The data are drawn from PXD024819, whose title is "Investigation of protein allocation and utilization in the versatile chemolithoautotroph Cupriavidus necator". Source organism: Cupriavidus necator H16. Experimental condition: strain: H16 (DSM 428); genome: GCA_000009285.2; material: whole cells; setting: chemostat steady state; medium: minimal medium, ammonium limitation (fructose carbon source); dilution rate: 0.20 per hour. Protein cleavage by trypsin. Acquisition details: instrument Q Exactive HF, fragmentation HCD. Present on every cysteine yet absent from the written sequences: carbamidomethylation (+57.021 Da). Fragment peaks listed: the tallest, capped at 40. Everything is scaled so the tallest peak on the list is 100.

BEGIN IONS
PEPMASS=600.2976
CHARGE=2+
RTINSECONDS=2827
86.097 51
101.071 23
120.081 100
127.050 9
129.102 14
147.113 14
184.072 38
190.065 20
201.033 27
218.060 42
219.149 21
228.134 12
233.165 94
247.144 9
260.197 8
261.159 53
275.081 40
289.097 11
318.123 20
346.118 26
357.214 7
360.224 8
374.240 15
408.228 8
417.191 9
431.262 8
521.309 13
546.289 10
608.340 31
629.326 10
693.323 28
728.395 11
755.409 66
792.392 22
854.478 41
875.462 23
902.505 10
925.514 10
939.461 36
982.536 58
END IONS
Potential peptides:
#1 GCGAVFSFNLK (firm)
Modified residues: only the fixed ones
Calculated monoisotopic mass: 1198.5805 Da
Precursor error: +0.1 ppm
Bond coverage: 9 of 10
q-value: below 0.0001
Protein match: O-Acetylhomoserine sulfhydrylase (metY1, Q0KC18)
Protein positions: 337-347
Species: Cupriavidus necator
Neutral mass: 1198.581 Da
Order not fixed by the main ion series: G1-C2
Peak identities: 86.097 = Imm-L/I, 120.081 = Imm-F, 129.102 = y1-H2O, 147.113 = y1, 190.065 = a2, 218.060 = b2, 219.149 = internal-VF-CO, 228.134 = internal-NL, 247.144 = internal-VF, 260.197 = y2, 275.081 = b3, 289.097 = internal-CGA, 318.123 = a4, 346.118 = b4, 357.214 = y3-NH3, 374.240 = y3, 521.309 = y4, 608.340 = y5, 755.409 = y6, 854.478 = y7, 925.514 = y8, 982.536 = y9
Probably co-isolated: FLFVM[+15.9949]DAVNK, 2+, precursor 600.31. Ions: 261.159 = b2, 360.224 = y3, 408.228 = b3, 431.262 = y4, 546.289 = y5, 693.323 = y6, 792.392 = y7, 939.461 = b8